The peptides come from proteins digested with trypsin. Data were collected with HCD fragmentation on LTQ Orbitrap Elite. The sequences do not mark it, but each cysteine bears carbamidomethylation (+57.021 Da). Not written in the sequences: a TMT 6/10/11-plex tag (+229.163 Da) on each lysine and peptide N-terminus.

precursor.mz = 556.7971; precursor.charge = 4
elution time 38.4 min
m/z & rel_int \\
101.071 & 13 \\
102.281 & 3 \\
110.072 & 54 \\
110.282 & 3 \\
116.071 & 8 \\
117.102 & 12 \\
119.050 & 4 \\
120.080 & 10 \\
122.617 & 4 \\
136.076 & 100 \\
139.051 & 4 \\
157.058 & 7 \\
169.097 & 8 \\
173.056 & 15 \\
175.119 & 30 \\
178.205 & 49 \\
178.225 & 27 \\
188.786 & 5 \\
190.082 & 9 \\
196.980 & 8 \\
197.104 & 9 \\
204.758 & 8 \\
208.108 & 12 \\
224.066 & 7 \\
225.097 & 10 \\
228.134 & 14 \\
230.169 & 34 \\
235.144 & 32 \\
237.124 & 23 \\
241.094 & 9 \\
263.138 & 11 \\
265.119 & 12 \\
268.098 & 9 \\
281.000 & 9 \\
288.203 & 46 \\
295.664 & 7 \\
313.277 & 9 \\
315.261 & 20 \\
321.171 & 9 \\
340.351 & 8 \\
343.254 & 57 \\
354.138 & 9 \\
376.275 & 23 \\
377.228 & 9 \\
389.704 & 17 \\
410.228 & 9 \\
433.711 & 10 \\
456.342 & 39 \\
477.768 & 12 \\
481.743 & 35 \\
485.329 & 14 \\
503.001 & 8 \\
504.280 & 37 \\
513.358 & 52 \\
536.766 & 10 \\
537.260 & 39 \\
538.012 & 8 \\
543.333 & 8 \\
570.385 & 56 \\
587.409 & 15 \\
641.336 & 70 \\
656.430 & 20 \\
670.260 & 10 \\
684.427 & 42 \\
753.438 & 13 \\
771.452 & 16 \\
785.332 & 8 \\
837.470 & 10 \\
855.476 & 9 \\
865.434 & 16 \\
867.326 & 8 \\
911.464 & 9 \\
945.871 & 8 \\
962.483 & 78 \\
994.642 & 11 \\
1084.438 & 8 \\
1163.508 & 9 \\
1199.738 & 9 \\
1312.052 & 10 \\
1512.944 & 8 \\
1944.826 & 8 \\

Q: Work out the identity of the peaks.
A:
m/z 175.119: y1
m/z 288.203: y2
m/z 504.280: y4
m/z 641.336: y5
m/z 321.171: y5++
m/z 389.704: y6++
m/z 865.434: y7
m/z 962.483: y8
m/z 481.743: y8++
m/z 343.254: b1
m/z 456.342: b2
m/z 513.358: b3
m/z 570.385: b4
m/z 684.427: b5
m/z 771.452: b6
m/z 536.766: y9-H2O++
m/z 537.260: y9-NH3++
m/z 753.438: b6-H2O
m/z 855.476: b7-NH3
m/z 315.261: a1
m/z 656.430: a5
m/z 197.104: int(SH-CO)
m/z 225.097: int(SH)
m/z 228.134: int(VQ)
m/z 235.144: int(YV-CO)
m/z 237.124: int(TY-CO)
m/z 263.138: int(YV)
m/z 265.119: int(TY)
m/z 354.138: int(HSE)
m/z 101.071: immonium Q
m/z 110.072: immonium H
m/z 136.076: immonium Y
m/z 230.169: intact tag

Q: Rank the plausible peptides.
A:
  LLGGNSTYVQPSHHSEIR | 0.99

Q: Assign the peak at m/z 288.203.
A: m/z 288.203: y2, the last 2 residues (IR), charge 1+.

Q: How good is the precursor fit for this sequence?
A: The error is -0.3 ppm, given a calculated m/z of 556.7973.

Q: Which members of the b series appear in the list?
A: b1, b2, b3, b4, b5 and b6.

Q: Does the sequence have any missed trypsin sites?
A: No missed cleavages.